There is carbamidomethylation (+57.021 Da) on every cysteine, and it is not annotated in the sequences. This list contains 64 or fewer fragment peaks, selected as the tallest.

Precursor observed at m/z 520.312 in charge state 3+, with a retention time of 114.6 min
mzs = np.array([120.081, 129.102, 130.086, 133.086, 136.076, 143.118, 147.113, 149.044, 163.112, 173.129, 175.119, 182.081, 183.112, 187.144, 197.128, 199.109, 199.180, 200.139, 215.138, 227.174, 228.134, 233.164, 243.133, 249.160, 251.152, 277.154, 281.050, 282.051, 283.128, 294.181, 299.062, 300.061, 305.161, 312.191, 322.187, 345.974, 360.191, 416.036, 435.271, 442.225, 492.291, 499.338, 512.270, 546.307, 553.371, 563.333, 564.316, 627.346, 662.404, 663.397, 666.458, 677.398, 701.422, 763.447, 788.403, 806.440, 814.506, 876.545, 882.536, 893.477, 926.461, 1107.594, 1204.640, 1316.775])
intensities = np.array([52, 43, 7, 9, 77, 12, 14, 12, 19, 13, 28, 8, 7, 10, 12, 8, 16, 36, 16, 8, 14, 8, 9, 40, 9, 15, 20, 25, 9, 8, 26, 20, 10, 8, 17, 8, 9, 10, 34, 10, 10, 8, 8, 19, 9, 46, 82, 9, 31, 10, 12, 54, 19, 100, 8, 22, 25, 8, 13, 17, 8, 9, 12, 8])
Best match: LLKPTLSEIELFR
How sure: firm, 99%
Alternative assignments: none in contention
PTMs: none; Monoisotopic mass: 1557.9130 Da; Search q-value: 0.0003; Source protein: U5 small nuclear ribonucleoprotein 200 kDa helicase (SNRNP200, O75643); Neutral mass: 1557.914 Da; Specificity: one end was not made by the enzyme; Order not shown by the fragments: none
Identified fragments: y_1+ at 175.12, y_2+ at 322.19, y_3+ at 435.27, y_4+ at 564.32, y_5+ at 677.40, y_6+ at 806.44, y_7+ at 893.48, y_9+ at 1107.59, y_10+ at 1204.64, b_2+ at 227.17, b_5+ at 553.37, b_6+ at 666.46, b_8+ at 882.54, y_2-NH3+ at 305.16, y_4-H2O+ at 546.31, a_2+ at 199.18, internal PTL-H2O at 294.18, internal PTL at 312.19, imm. F at 120.08

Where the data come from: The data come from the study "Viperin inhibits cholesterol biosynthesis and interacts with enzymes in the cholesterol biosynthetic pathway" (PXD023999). The sample derives from Homo sapiens. Recorded for this sample: strain: HEK293T; material: cells; genotype: 3x-FLAG-viperin overexpression; treatment: anti-FLAG pull-down; extract: anti-FLAG immunoprecipitation. enzyme=trypsin. The fragmentation method was HCD, and the measurements were made on Orbitrap Fusion.